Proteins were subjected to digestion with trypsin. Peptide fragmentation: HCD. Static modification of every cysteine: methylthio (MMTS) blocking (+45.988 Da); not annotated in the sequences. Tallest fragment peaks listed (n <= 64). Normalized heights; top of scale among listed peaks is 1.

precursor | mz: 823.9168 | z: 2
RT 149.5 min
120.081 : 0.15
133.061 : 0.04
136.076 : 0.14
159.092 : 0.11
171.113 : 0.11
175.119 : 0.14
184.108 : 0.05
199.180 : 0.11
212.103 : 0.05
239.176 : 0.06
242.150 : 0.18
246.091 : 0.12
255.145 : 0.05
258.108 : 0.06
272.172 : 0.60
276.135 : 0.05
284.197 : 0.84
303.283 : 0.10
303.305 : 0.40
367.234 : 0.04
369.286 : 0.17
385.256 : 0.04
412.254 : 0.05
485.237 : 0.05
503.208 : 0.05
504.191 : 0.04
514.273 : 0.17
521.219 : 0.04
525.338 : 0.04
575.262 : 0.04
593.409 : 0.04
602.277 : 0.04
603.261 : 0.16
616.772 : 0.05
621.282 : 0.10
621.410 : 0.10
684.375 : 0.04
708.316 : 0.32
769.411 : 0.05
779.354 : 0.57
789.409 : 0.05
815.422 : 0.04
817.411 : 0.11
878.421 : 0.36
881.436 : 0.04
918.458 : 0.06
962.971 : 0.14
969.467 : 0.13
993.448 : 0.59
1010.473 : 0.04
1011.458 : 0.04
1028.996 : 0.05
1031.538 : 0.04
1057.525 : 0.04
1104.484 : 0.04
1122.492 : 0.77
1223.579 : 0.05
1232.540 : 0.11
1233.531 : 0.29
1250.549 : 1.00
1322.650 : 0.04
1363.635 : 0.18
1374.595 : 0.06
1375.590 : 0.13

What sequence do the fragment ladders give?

A precursor at m/z 823.9168 with charge 2+ means a neutral mass of 1645.819 Da.

Stepping through the y ions from the C-terminus, beginning from water plus a proton (19.018):
y1 175.119: +156.101 = R
y2 272.172: +97.053 = P
y3 385.256: +113.084 = L/I
y5 621.282: +236.026 = perhaps C(+45.99) + S (order unknown)
y6 708.316: +87.034 = S
y7 779.354: +71.038 = A
y8 878.421: +99.067 = V
y9 993.448: +115.027 = D
y10 1122.492: +129.044 = E
y11 1250.549: +128.057 = Q
y12 1363.635: +113.086 = L/I
Spacing between the final y ion and MH+: 283.19 = unidentified residues

The b series goes from the N-terminus, and its starting value is a proton (1.007):
b2 171.113: +170.106 = perhaps A + V, or G + L/I (order unknown)
b3 284.197: +113.084 = L/I
b5 525.338: +241.141 = perhaps L/I + Q (order unknown)
b7 769.411: +244.073 = perhaps D + E, or M(+15.99) + P (order unknown)

Reading, N- to C-terminus: (170.106 Da)LLQEDVAS(236.026 Da)LPR (unresolved stretches are given as masses). Read L as L or I.

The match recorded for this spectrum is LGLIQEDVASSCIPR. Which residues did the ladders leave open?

170.106 Da is LG, whose residues add up to 170.106.
236.026 Da is SC(mmts), whose residues add up to 236.029.
Calculated mass 1645.817 Da; observed 1645.819 Da.

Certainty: 0.99
Peaks accounted for:
b2 171.113
y1 175.119
int(IQ) 242.150
y2-17 255.145
int(QE) 258.108
y2 272.172
b3 284.197
y3 385.256
int(GLIQ) 412.254
b5 525.338
y11-18^2 616.772
y5 621.282
y6 708.316
b7 769.411
y7 779.354
y8 878.421
y9 993.448
y10-18 1104.484
y10 1122.492
y11-18 1232.540
y11-17 1233.531
y11 1250.549
y12 1363.635